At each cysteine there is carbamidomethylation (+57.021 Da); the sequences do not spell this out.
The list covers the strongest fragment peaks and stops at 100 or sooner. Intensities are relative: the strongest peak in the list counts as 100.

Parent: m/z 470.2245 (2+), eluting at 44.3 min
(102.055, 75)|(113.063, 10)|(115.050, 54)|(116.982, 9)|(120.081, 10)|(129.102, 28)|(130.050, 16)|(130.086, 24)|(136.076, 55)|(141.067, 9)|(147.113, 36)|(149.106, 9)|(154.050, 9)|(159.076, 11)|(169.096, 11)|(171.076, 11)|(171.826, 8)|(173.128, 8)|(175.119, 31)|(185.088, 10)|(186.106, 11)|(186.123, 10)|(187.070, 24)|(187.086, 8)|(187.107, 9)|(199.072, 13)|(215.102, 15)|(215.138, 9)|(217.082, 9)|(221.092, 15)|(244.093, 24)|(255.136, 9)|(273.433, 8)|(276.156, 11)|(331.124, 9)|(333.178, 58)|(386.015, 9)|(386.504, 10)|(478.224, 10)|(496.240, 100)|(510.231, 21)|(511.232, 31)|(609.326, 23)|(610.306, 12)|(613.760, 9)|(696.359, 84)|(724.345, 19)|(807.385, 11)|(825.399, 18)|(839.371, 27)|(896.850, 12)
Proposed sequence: GGESIYGEK
Assignment confidence: 99%
Modified residues: none
Molecular formula: C40H62N10O16
Precursor error: -0.1 ppm
Share of listed intensity explained: 64%
Cleavages seen: 7 of 8
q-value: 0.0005
Assigned peaks: 496.240 [y(4)], 696.359 [y(6)], 102.055 [imm(E)], 333.178 [y(3)], 136.076 [imm(Y)], 115.050 [b(2)], 147.113 [y(1)], 129.102 [y(1)-H2O], 130.086 [y(1)-NH3], 244.093 [b(3)], 187.070 [int(GE)], 609.326 [y(5)], 825.399 [y(7)], 221.092 [int(YG)], 199.072 [int(ES-H2O)], 159.076 [int(GE-CO)], 807.385 [y(7)-H2O], 276.156 [y(2)], 331.124 [b(4)], 217.082 [int(ES)]

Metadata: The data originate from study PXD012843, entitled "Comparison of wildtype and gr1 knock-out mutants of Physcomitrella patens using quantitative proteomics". Sample organism: Physcomitrium patens. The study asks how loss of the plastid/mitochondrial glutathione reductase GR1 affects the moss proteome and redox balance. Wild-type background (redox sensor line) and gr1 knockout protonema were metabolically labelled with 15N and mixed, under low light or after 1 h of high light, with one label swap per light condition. Enzymatic digestion was performed using trypsin. Fragmentation was carried out by HCD, with Q Exactive as the instrument.